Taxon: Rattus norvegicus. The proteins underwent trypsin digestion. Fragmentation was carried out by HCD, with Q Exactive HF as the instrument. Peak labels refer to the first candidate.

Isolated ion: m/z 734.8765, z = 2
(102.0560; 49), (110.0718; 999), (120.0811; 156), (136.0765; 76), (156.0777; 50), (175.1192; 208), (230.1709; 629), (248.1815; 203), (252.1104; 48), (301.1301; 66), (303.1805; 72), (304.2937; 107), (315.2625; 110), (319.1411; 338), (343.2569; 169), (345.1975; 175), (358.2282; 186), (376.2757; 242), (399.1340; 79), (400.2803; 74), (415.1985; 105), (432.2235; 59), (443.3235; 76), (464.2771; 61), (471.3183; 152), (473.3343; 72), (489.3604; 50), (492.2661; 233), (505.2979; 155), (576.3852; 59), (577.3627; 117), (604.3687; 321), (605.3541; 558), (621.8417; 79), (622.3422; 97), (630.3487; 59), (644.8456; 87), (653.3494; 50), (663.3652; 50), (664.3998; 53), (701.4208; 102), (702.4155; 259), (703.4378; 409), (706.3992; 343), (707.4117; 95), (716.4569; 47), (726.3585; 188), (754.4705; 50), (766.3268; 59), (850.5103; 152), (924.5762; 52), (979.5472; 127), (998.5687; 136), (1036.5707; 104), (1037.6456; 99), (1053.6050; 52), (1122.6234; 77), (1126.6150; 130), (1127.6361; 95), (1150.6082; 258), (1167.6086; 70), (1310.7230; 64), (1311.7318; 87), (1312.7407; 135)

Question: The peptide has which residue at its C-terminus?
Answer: Tyrosine, symbol Y.

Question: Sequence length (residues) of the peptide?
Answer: It contains 10 residues.

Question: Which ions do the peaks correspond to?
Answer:
- 319.1411: y2 +HY
- 766.3268: y6
- 358.2282: b1 +[TMT6plex]-Q
- 505.2979: b2 +F
- 604.3687: b3 +V
- 703.4378: b4 +V
- 850.5103: b5 +F
- 979.5472: b6 +E
- 1036.5707: b7 +G
- 1150.6082: b8 +N
- 301.1301: y2-H2O
- 1122.6234: a8
- 726.3585: prec-NH3++
- 102.0560: Imm-E
- 110.0718: Imm-H
- 120.0811: Imm-F
- 136.0765: Imm-Y
- 230.1709: whole tag

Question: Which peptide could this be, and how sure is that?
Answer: [TMT6plex]-QFVVFEGNHY (very strong)

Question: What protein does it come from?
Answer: Dolichyl-diphosphooligosaccharide--protein glycosyltransferase subunit 1 (Rpn1, P07153), residues 150 to 159.

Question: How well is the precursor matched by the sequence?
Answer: From the calculated m/z, 734.8748, an error of +2.4 ppm follows.

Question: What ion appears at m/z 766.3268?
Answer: It is y6 at m/z 766.3268: the last 6 residues (FEGNHY), charge 1+.

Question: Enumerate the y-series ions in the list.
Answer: y2 and y6.